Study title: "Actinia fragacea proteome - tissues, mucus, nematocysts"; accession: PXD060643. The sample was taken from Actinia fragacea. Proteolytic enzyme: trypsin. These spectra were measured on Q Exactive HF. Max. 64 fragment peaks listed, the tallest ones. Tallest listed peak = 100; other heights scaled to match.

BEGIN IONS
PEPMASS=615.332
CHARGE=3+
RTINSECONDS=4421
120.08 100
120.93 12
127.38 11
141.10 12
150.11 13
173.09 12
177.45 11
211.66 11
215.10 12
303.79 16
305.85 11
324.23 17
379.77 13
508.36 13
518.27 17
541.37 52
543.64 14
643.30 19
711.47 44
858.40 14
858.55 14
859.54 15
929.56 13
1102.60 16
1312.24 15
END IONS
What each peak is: [(541.37, "y5"), (711.47, "y7"), (858.55, "y8"), (1102.60, "y10"), (643.30, "b6"), (215.10, "int VD"), (324.23, "int LPI"), (120.08, "imm F")]
Likeliest peptide: TQDGIQVDEFGLPILAK
Probability: 0.90
Molecular formula: C83H134N20O27
Monoisotopic mass: 1842.9727 Da
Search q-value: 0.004